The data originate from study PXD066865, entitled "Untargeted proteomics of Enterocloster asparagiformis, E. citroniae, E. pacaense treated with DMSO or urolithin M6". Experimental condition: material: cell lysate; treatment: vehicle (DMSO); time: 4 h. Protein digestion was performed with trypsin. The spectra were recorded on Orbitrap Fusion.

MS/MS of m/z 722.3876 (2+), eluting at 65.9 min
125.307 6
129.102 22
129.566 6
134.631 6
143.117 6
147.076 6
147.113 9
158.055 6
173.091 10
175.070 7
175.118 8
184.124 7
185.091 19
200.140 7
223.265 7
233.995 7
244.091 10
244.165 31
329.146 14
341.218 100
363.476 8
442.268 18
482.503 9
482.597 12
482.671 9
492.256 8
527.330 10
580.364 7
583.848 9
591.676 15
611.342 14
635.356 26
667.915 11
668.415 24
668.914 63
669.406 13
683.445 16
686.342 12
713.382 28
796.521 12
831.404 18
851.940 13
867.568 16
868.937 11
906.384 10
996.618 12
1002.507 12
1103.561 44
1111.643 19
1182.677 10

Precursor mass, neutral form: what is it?
1442.761 Da, the result of (m/z minus 1.00728) times 2.

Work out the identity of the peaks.
ion	m/z
y3	341.218
b11	1103.561
y2	244.165
precursor-H2O++	713.382
y12++	635.356
y1-H2O	129.102
y10	1111.643
y4	442.268
y8	867.568
y6	683.445
y9	996.618
y7	796.521
b10	1002.507
y11	1182.677
b3-H2O	244.091
y1	147.113
b2	175.070
a2	147.076

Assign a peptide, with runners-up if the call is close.
  SSSADEALKLTPPK - high

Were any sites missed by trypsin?
Missed sites: 1, after K9.

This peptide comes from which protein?
Large ribosomal subunit assembly factor BipA (typA, A0A3E2VGP6, Enterocloster citroniae), residues 553 to 566; number of other genes with the same peptide: 2.

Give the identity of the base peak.
That peak, m/z 341.218, is y3: the last 3 residues (PPK), charge 1+.

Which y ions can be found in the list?
y1, y2, y3, y4, y6, y7, y8, y9, y10, y11 and y12.